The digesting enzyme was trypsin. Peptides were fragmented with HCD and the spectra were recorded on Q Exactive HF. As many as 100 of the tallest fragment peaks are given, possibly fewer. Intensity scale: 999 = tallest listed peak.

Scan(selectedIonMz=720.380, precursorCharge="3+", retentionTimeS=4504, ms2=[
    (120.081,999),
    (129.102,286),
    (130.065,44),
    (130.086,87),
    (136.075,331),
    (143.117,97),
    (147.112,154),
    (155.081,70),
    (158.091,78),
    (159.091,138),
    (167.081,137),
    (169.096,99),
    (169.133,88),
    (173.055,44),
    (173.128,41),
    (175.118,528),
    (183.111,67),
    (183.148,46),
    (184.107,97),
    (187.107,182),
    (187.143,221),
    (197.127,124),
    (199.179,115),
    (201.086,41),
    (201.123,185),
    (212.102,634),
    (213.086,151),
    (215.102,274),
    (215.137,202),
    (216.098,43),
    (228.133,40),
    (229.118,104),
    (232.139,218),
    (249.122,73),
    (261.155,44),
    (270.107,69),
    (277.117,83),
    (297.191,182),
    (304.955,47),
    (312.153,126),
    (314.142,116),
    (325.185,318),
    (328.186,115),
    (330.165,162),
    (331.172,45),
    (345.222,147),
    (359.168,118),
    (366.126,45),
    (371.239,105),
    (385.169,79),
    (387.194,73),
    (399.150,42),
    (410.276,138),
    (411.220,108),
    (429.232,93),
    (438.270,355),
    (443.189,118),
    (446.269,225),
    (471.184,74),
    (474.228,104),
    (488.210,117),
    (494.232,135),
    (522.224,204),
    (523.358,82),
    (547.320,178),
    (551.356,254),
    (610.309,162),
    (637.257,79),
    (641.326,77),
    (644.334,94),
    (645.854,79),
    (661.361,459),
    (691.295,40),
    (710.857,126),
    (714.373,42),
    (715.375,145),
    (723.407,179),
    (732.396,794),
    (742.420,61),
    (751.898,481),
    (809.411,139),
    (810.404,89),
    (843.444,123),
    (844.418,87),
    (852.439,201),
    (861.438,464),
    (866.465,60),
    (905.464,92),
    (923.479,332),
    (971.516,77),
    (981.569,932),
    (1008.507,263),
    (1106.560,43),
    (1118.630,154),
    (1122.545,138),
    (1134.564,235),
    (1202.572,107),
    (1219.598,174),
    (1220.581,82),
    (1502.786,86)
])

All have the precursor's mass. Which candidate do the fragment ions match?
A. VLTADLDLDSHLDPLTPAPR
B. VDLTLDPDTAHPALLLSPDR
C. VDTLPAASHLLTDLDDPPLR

B (VDLTLDPDTAHPALLLSPDR). b and y ions matched in the spectrum: 3 for A, 12 for B and 4 for C.

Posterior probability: 99%
Annotated peaks: y1-NH3 158.091; y1 175.118; a2 187.107; b2 215.102; internal-DLT-H2O 312.153; b3 328.186; internal-DLT 330.165; internal-PDTA 385.169; y3 387.194; b4-H2O 411.220; b4 429.232; y4 474.228; internal-PDTAH 522.224; y12++ 645.854; precursor-H2O+++ 714.373; y14++ 751.898; y15++ 809.411; y9 981.569; y10 1118.630; y14 1502.786